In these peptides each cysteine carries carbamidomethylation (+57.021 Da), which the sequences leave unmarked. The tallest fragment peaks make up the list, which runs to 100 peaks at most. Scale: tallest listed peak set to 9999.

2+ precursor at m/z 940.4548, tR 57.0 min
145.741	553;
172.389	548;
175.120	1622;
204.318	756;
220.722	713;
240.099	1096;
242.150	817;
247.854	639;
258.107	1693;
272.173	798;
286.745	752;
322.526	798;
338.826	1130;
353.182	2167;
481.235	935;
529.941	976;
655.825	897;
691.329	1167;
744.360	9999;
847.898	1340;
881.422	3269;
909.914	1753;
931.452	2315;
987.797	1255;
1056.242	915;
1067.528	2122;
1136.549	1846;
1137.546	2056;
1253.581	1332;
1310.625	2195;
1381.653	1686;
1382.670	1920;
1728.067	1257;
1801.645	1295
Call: EQLQAGWSVHPGAQTDR
Probability: 0.99
Also possible: none close
Formula: C80H122N26O27; Calculated monoisotopic mass: 1878.8973 Da; Error: -1.2 ppm; Intensity explained: 68%; Bonds covered: 8 of 16; Protein match: Rabphilin-3A (Rph3a, P47708); Residues: 23-39; Taxon: Mus musculus; Measured neutral mass: 1878.895 Da; Residues whose order the peaks leave open: E1-Q2, L3-Q4, S8-V9, P11-D16
Assignments: 175.120 = y1 | 744.360 = y7 | 881.422 = y8 | 1067.528 = y10 | 1253.581 = y11 | 1310.625 = y12 | 655.825 = y12++ | 1381.653 = y13 | 691.329 = y13++ | 258.107 = b2 | 1136.549 = b10 | 240.099 = b2-H2O | 353.182 = b3-H2O | 481.235 = b4-H2O | 931.452 = precursor-H2O++ | 242.150 = internal-QL | 1137.546 = b10 isotope

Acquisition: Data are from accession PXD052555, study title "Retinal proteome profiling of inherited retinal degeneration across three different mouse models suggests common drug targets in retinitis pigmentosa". The sample was sourced from Mus musculus. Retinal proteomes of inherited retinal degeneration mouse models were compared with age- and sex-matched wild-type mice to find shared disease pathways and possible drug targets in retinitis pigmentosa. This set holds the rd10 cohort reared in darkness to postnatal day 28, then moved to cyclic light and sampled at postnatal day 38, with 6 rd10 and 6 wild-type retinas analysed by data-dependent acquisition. Experimental condition: material: retina; genotype: Pde6b rd10 homozygous; health: retinitis pigmentosa model; time: postnatal day 38; setting: dark rearing to postnatal day 28, then cyclic light rearing for 9 days; sex: male. The peptides come from proteins digested with trypsin. MS instrument: Q Exactive | fragmentation: HCD.